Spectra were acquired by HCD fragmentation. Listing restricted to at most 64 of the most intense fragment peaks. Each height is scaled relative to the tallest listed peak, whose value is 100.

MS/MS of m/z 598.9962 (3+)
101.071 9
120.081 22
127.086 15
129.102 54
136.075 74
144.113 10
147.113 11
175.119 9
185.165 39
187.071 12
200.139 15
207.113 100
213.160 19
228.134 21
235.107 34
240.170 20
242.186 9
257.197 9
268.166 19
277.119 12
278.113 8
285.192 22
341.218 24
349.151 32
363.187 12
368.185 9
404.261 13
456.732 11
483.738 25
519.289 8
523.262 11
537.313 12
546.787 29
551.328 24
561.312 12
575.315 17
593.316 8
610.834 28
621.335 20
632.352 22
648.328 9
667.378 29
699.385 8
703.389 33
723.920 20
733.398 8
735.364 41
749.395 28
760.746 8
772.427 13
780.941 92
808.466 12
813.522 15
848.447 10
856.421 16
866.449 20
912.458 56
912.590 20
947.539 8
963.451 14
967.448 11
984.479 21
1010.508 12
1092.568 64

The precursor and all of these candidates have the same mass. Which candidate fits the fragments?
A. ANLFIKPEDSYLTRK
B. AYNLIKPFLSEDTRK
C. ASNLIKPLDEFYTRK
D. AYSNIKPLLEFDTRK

Choice B, AYNLIKPFLSEDTRK.

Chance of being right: 0.99
Peak assignments: a2 = 207.113; y13^2+ = 780.941; Y immonium = 136.075; y9 = 1092.568; y1-H2O = 129.102; y6 = 735.364; b2 = 235.107; b3 = 349.151; y9^2+ = 546.787; y11^2+ = 667.378; y10^2+ = 610.834; NLI internal = 341.218; F immonium = 120.081; NL internal = 228.134; y12^2+ = 723.920; b5 = 575.315; NL-CO internal = 200.139; y3 = 404.261; y13-NH3^2+ = 772.427; y1 = 147.113; y7 = 848.447; IK internal = 242.186; y5 = 648.328; y6^2+ = 368.185; y4 = 519.289; parent-NH3^3+ = 593.316; b8 = 947.539; YN internal = 278.113